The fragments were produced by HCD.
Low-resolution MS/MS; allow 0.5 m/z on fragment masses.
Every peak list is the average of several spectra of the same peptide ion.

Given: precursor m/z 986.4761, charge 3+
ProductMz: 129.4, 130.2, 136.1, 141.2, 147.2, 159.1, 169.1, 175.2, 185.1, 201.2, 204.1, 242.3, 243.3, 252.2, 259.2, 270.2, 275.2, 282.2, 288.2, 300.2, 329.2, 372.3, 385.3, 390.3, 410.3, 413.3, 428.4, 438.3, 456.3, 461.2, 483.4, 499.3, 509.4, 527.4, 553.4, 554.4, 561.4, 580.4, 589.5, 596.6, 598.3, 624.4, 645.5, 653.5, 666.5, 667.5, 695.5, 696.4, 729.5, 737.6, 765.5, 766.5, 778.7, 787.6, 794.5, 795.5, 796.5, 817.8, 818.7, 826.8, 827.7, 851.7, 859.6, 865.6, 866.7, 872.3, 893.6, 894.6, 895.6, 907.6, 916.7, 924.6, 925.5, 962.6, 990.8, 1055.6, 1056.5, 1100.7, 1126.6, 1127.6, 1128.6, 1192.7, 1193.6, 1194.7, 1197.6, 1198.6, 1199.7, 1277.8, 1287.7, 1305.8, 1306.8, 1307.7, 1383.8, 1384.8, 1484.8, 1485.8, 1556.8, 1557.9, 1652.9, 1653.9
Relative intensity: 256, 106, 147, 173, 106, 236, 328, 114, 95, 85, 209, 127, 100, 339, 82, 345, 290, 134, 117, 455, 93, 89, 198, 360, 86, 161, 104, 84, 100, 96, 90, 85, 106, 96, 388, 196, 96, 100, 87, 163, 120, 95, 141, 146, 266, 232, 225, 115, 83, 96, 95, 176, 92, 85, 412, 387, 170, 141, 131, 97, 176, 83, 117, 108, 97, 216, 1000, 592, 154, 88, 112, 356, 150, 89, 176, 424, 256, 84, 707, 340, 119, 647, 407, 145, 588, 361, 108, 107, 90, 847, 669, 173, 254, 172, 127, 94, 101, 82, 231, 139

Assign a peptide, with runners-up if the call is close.
1) GAGFGPHAVVPSDIPATWAAMEELYDAGK: 99%

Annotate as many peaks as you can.
136.1 [immonium Y] | 147.2 [y1+] | 159.1 [immonium W] | 204.1 [y2+] | 275.2 [y3+] | 372.3 [b5-H2O+ or y4-H2O+] | 390.3 [y4+ or b5+] | 553.4 [y5+] | 624.4 [b7+] | 653.5 [b14++] | 666.5 [y6+] | 695.5 [b8+] | 696.4 [b8+ 13C] | 737.6 [b16++] | 766.5 [a9+] | 778.7 [y14++] | 794.5 [b9+] | 795.5 [y7+] | 796.5 [y7+ 13C] | 865.6 [a10+] | 872.3 [b18-H2O++] | 893.6 [b10+] | 894.6 [b10+ 13C] | 916.7 [b19++] | 924.6 [y8+] | 925.5 [y8+ 13C] | 962.6 [a11+] | 990.8 [b11+] | 1055.6 [y9+] | 1056.5 [y9+ 13C] | 1126.6 [y10+] | 1127.6 [y10+ 13C] | 1192.7 [b13+] | 1193.6 [b13+ 13C] | 1197.6 [y11+] | 1198.6 [y11+ 13C] | 1305.8 [b14+] | 1306.8 [b14+ 13C] | 1383.8 [y12+] | 1384.8 [y12+ 13C] | 1484.8 [y13+] | 1485.8 [y13+ 13C] | 1652.9 [y15+] | 1653.9 [y15+ 13C]

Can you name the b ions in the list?
b7, b8, b9, b10, b11, b13, b14, b16 and b19.